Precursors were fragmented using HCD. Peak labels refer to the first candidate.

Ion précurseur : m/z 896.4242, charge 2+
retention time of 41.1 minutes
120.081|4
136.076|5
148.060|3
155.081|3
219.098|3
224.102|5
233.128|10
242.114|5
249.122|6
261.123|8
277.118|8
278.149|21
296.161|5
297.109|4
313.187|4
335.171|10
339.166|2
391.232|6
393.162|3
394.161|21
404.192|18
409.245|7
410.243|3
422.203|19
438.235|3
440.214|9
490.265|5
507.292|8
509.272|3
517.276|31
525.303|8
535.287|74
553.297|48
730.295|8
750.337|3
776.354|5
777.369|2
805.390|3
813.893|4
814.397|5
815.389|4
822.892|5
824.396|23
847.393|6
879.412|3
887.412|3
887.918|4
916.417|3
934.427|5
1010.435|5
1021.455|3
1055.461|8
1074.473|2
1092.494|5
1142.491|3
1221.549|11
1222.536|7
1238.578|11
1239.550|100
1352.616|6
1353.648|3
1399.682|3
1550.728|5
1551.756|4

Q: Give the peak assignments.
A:
y1: 148.06
y2: 219.10
y4: 393.16
y7: 730.30
y10: 1055.46
y11: 1142.49
y12: 1239.55
y13: 1352.62
y15: 1550.73
y16(2+): 824.40
b3: 242.11
b4: 339.17
b5: 440.21
b6: 553.30
b14: 1399.68
b17(2+): 822.89
y12-H2O: 1221.55
y16-H2O(2+): 815.39
b3-H2O: 224.10
b5-H2O: 422.20
b6-H2O: 535.29
b17-H2O(2+): 813.89
a6: 525.30
prec-H2O(2+): 887.41
prec-NH3(2+): 887.92
int GP: 155.08
int PPT-H2O: 278.15
int PPT: 296.16
int PPTI: 409.25
b17-H2O(2+) 13C: 814.40

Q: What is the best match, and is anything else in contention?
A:
1. SGPPTIPSPLDHEASSAE (99%)

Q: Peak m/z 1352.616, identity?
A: m/z: 1352.616 | Ion: y13 | Description: the last 13 residues (IPSPLDHEASSAE), charge 1+

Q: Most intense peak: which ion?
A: Assignment for m/z 1239.550: y12, i.e. the last 12 residues (PSPLDHEASSAE), charge 1+.

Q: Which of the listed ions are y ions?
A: y1, y2, y4, y7, y10, y11, y12, y13, y15 and y16.

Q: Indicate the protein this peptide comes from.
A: Reticulon-1 (RTN1, Q16799), residues 390 to 407.